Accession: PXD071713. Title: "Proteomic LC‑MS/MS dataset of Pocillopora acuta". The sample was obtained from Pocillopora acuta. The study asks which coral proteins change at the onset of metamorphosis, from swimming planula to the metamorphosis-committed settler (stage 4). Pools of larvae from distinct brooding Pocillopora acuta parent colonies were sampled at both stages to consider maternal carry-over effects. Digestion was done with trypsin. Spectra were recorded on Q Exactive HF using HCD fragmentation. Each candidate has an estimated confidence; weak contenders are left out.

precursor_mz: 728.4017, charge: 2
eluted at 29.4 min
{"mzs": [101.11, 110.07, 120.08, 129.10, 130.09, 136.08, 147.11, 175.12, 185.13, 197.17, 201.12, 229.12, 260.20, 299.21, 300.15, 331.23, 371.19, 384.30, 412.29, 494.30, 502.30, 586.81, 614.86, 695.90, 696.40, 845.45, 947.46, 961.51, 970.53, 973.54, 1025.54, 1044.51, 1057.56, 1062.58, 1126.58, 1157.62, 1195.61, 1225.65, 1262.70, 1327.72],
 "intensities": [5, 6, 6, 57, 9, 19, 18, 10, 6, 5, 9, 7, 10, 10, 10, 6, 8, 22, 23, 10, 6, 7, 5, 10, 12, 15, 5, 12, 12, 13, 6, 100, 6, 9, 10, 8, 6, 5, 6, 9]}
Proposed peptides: {"KGLIPAMQDEVVR": "98%"}
Modified residues: none | Molecular formula: C63H110N18O19S | Calculated mass: 1454.7915 Da | Error: -1.8 ppm | Share of listed intensity explained: 35% | Cleavages seen: 5 of 12 | Residues whose order the peaks leave open: K1-L3, A6-D9, E10-V12
Fragment matches:
101.11	a1
175.12	y1
299.21	b3
384.30	a4
412.29	b4
502.30	y4
947.46	y8
1044.51	y9
Another precursor seems to contribute: KTVTAM[Oxidation]DVVYALK (2+), giving y1 147.11, y2 260.20, y3 331.23, y4 494.30, y9 1025.54, y10 1126.58, b11 1195.61, y11 1225.65